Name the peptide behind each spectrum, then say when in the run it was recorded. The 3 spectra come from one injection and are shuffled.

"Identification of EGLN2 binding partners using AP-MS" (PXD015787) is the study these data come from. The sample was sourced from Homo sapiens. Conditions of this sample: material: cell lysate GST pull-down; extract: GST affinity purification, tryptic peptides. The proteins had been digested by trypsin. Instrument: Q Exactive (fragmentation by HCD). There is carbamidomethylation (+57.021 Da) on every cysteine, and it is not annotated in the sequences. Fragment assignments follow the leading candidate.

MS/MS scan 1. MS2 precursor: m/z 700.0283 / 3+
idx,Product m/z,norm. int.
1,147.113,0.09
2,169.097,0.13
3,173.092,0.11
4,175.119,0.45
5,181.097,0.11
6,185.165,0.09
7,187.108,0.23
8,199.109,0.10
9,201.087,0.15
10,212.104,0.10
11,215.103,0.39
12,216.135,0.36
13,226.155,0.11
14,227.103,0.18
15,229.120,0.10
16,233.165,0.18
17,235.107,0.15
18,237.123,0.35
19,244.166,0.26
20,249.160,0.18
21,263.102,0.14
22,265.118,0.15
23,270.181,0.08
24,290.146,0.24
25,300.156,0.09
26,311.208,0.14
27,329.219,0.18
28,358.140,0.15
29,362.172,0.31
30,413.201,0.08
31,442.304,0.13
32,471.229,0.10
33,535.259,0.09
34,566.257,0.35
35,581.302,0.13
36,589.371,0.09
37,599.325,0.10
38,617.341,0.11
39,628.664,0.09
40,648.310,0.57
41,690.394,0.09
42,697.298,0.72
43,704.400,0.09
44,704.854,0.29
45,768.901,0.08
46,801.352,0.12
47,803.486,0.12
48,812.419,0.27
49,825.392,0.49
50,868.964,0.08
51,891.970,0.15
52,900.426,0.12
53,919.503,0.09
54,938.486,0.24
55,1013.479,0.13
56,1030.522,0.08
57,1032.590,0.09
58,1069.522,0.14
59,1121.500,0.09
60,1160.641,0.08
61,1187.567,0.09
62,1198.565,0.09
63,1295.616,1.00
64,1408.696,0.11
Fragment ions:
y1	175.12
y2	290.15
y4	566.26
y5	697.30
y6	825.39
y6++	413.20
y7	938.49
y8	1069.52
y8++	535.26
y9	1198.57
y10	1295.62
y10++	648.31
y11	1408.70
y11++	704.85
y12++	768.90
y13++	812.42
y14++	868.96
y15+++	628.66
b2	215.10
b3	362.17
a2	187.11
int(PE-CO)	199.11
int(SK)	216.14
int(PE)	227.10
int(DF-CO)	235.11
int(DF)	263.10
int(LSK-H2O)	311.21
int(LSK)	329.22
int(LSKL)	442.30
int(LPEM)	471.23
int(PEMLK)	599.33
Sequence: VDFLSKLPEMLKMFEDR (prob. 99%)
Elution time: 48.5 minutes

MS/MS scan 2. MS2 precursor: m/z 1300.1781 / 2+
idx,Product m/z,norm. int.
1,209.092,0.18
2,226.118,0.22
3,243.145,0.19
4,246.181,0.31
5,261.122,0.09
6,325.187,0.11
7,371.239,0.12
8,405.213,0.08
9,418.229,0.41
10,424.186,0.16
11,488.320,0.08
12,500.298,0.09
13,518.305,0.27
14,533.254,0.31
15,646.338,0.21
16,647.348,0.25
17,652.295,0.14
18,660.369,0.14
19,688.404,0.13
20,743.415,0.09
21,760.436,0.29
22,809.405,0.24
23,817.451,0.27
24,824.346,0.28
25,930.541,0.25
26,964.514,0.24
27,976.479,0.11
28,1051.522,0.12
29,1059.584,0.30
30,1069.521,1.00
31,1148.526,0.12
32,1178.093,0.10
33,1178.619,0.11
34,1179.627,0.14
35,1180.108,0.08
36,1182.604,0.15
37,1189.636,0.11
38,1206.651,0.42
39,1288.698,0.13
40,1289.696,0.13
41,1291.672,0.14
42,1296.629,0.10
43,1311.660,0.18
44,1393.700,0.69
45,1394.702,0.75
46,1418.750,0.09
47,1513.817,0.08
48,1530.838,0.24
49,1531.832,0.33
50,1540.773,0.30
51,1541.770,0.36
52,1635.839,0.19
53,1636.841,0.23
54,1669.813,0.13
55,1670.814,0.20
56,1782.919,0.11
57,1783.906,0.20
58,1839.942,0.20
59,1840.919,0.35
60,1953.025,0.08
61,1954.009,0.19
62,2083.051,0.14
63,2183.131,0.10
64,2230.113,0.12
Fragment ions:
y2	246.18
y4	418.23
y5	533.25
y6	646.34
y7	809.41
y9	1069.52
y10	1182.60
y12	1393.70
y13	1540.77
y14	1669.81
b2	243.15
b3	371.24
b4	518.31
b5	647.35
b6	760.44
b7	817.45
b8	930.54
b9	1059.58
b10	1206.65
b13	1530.84
b16	1954.01
y9-H2O	1051.52
b2-NH3	226.12
b4-H2O	500.30
b6-NH3	743.42
b10-NH3	1189.64
b13-NH3	1513.82
parent-NH3++	1291.67
int(PY)	261.12
int(PNL)	325.19
int(KFE)	405.21
int(PYY)	424.19
int(PYYID)	652.30
y12 iso1	1394.70
b13 iso1	1531.83
y13 iso1	1541.77
y14 iso1	1670.81
Sequence: NKKFELGLEFPNLPYYIDGDVK (prob. 99%)
Elution time: 40.2 minutes

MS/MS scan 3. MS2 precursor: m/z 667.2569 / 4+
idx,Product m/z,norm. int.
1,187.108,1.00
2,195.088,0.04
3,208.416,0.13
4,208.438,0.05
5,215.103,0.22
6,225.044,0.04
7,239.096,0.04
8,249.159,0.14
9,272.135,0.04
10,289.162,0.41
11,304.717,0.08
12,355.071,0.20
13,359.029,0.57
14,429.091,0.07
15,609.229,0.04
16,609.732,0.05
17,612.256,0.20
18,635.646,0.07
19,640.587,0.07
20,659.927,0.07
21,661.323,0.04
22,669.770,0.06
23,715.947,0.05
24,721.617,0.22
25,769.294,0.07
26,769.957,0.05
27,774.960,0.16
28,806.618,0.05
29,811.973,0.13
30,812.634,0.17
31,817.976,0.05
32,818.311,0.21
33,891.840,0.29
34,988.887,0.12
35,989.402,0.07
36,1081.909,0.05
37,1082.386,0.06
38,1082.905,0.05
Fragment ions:
y2	289.16
y9++	612.26
y10++	669.77
y12++	818.31
y13++	891.84
y14+++	640.59
y15++	988.89
y17++	1081.91
y17+++	721.62
y18+++	774.96
y19+++	817.98
b2	215.10
y2-NH3	272.14
a2	187.11
int(GH)	195.09
Sequence: DVECGEGHFCHDNQTCCRDNR (prob. 99%)
Elution time: 7.0 minutes